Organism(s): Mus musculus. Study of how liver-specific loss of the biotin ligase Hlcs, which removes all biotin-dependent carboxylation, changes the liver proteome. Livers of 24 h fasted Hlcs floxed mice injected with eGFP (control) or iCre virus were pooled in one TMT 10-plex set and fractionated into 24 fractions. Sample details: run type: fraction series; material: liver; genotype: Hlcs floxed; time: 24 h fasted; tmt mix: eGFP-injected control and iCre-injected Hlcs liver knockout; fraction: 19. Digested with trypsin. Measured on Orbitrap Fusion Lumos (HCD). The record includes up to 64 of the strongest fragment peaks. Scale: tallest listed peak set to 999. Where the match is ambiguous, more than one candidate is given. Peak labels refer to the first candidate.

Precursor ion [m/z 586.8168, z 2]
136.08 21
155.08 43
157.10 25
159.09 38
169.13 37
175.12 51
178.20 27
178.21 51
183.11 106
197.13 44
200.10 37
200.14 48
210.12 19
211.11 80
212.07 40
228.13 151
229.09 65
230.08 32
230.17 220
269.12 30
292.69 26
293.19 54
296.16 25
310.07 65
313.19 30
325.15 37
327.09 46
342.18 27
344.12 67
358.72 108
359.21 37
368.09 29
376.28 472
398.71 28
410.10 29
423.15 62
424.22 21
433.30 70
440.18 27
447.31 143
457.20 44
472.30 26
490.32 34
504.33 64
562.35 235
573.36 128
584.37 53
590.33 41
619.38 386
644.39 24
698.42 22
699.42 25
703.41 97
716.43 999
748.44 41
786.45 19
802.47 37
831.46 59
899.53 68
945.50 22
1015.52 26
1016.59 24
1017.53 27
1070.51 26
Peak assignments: y1 +K(+229.16) 376.28; y2 +W 562.35; y3 +G 619.38; y4 +P 716.43; y4++ 358.72; y5 +D 831.46; y6 +N 945.50; b2 +LN 228.13; b3 +N 342.18; b4 +D 457.20; y4-H2O 698.42; b2-H2O 210.12; b2-NH3 211.11; b3-NH3 325.15; b4-NH3 440.18; a2 200.14; internal-PG 155.08; internal-NN 229.09; internal-ND 230.08; internal-NND 344.12; W immonium 159.09; whole tag 230.17
Candidates, best first:
1. LNNDPGWK(+229.16) - 99%
Formula: C50[13C]4H82N13[15N]O15
Calculated mass: 1171.6189 Da
Precursor error: +0.2 ppm
Share of listed intensity explained: 63%
Bonds covered: 6 of 7
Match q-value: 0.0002
Protein match: 5'-3' exoribonuclease 2 (Xrn2, Q9DBR1)
Species: Mus musculus
Precursor neutral mass: 1171.619 Da
Order taken from the database: L1-N2